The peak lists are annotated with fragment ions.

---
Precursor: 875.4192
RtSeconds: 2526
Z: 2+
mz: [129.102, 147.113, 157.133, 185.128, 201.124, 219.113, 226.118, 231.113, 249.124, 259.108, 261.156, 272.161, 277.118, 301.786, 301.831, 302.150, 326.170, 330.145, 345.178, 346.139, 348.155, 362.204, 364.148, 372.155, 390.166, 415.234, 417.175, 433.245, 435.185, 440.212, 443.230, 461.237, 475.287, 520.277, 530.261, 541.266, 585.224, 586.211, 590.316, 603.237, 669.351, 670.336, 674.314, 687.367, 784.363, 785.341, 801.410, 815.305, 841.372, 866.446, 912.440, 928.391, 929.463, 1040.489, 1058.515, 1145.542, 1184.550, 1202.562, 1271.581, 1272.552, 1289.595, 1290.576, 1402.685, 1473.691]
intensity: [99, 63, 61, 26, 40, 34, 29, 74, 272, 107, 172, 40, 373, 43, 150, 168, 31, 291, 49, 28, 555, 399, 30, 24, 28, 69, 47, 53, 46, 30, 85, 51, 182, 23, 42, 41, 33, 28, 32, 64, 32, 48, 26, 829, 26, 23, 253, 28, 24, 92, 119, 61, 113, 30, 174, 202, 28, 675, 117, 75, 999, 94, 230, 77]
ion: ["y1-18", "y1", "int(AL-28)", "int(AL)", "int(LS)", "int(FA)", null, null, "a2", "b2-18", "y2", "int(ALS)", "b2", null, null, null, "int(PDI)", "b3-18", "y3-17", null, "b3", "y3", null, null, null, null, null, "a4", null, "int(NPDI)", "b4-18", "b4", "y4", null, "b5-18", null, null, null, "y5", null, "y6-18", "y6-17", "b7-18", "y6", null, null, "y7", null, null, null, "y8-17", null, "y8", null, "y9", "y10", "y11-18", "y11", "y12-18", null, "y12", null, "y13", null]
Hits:
1. EFALSGSEQNPDITNK (99%)
Molecular formula: C74H116N20O29; Precursor error: +1.2 ppm; Bond coverage: 14 of 15; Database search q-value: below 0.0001; Source protein: FAD-dependent oxidoreductase 2 FAD-binding domain-containing protein (SMACR_03624, A0A8S8ZZ36); Position in protein: 374-389; Measured neutral mass: 1748.824 Da

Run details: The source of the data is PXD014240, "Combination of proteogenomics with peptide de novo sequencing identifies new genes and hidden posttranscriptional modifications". The sample comes from Sordaria macrospora. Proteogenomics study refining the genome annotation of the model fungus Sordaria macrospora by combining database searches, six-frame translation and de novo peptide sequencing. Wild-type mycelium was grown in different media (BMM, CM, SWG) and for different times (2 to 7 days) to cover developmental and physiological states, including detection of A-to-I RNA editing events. Recorded for this sample: strain: R19027 (wild type); genotype: wild type; genome: PRJNA391581; material: mycelium; time: 7 days; medium: BMM liquid medium; method: trypsin digestion, pH 8. The protease here was trypsin.